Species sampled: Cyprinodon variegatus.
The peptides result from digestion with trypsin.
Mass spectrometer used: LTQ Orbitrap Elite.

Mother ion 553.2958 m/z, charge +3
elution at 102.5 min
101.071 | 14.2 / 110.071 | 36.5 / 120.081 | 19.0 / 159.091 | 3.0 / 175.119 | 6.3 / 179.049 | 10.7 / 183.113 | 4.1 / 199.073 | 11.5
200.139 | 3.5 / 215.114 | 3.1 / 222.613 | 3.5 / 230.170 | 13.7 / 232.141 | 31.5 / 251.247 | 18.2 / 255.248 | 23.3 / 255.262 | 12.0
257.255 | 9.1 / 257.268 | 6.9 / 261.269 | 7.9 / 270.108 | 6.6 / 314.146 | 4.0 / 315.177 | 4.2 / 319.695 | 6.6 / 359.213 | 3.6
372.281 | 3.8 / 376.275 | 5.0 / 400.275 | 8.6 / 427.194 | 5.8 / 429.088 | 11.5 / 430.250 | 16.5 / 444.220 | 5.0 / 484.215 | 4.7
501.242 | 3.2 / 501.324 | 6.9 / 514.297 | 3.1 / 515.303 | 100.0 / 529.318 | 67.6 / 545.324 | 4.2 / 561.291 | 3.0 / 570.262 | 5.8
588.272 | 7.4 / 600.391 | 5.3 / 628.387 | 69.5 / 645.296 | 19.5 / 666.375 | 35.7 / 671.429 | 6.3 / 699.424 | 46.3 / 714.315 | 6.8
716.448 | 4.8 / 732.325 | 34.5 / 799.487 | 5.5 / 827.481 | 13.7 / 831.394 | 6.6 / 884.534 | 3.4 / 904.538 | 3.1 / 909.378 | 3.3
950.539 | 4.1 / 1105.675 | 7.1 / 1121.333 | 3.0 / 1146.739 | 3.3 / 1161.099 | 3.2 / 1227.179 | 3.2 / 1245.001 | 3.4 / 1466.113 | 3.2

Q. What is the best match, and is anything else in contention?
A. [TMT6plex]-GIDLAQVSGSGPDGR, near certain, 99%

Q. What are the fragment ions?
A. 101.071 -> imm. Q, 175.119 -> y1, 215.114 -> y2-NH3, 222.613 -> y4²⁺, 230.170 -> intact tag, 232.141 -> y2, 270.108 -> internal-GPD, 314.146 -> y7-H2O²⁺, 372.281 -> a2, 400.275 -> b2, 427.194 -> y4-NH3, 444.220 -> y4, 484.215 -> y5-NH3, 501.242 -> y5, 515.303 -> b3, 570.262 -> y6-H2O, 588.272 -> y6, 600.391 -> a4, 628.387 -> b4, 645.296 -> y7, 671.429 -> a5, 699.424 -> b5, 714.315 -> y8-H2O, 732.325 -> y8, 799.487 -> a6, 827.481 -> b6, 831.394 -> y9

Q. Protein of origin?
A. Acetyltransferase component of pyruvate dehydrogenase complex (A0A3Q2CYJ8), residues 349 to 363.

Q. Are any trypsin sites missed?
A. None present.

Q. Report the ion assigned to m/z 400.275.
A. The ion at m/z 400.275 is b2, corresponding to the first 2 residues (GI), charge 1+.